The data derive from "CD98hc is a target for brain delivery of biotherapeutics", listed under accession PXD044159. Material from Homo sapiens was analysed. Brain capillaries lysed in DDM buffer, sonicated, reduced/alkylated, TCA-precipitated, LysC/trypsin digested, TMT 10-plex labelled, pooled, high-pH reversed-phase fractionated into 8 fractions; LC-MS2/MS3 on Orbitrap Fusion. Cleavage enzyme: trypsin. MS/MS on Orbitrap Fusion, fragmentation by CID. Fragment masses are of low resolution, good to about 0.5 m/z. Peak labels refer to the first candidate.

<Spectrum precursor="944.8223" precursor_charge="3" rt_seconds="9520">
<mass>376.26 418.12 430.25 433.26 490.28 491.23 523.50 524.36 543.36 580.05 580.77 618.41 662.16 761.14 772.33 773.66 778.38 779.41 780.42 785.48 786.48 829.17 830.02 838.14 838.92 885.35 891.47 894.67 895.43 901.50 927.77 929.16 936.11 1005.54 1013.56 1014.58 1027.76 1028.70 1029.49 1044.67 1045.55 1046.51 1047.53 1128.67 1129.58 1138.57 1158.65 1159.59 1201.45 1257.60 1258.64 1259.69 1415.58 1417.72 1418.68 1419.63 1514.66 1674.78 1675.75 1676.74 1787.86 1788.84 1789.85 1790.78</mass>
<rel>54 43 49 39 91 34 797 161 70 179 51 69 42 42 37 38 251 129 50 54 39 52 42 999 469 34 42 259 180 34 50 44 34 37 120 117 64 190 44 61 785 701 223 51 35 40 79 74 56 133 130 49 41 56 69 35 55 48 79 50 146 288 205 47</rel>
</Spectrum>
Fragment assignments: y1 = 376.26; b2 = 430.25; y2 = 433.26; y3 = 490.28; y3 13C = 491.23; y8²⁺ = 523.50; b3 = 543.36; y9²⁺ = 580.05; y4 = 618.41; y5 = 778.38; y5 13C = 779.41; b5 = 785.48; b12²⁺ = 838.14; y6 = 891.47; b13²⁺ = 894.67; y14-H2O²⁺ = 901.50; b7 = 1013.56; y8 = 1045.55; b8 = 1128.67; b8 13C = 1129.58; y9 = 1158.65; b9 = 1257.60; b9 13C = 1258.64; b10 = 1417.72; b12 = 1674.78; b13 = 1787.86
Suggested sequence: [TMT6plex]-TVILEDIDEC[Carbamidomethyl]QELPGLC[Carbamidomethyl]QGGK[TMT6plex] [high]
Formula: C115[13C]8H204N28[15N]2O41S2; Calculated monoisotopic mass: 2831.4451 Da; Mass error: -0.0 ppm; Backbone bonds with an ion: 15 of 20; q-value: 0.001; Protein match: Fibrillin-1 (FBN1, P35555); Neutral mass: 2831.445 Da